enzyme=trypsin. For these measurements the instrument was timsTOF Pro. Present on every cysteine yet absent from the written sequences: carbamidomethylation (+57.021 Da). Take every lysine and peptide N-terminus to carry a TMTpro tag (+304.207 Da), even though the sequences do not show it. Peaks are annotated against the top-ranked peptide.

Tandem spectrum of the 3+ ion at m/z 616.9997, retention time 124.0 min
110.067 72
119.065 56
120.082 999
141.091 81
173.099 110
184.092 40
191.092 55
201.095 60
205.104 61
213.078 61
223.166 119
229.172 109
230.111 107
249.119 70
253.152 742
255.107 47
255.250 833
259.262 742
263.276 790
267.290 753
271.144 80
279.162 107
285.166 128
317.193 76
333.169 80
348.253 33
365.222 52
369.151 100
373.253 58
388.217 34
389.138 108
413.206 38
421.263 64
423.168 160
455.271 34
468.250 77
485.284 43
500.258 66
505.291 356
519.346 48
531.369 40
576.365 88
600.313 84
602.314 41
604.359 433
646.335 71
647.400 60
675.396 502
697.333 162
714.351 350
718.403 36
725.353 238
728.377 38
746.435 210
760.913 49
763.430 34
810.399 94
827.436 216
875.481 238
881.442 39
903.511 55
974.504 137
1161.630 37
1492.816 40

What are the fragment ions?
y2 +PN = 230.111, y4 +RV = 485.284, y5 +D = 600.313, y6 +N = 714.351, y7 +L = 827.436, y8 +F = 974.504, b2 +AE = 505.291, b3 +V = 604.359, b4 +A = 675.396, b5 +A = 746.435, b6 +E = 875.481, b11++ = 760.913, y4-NH3 = 468.250, y6-NH3 = 697.333, y7-NH3 = 810.399, y13-H2O++ = 728.377, a1 = 348.253, a3 = 576.365, a4 = 647.400, immonium F = 120.082

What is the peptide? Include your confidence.
AEVAAEFLNDRVPN
Reliability: 99%

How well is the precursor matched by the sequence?
Using the theoretical m/z of 616.9973, one obtains an error of +3.8 ppm.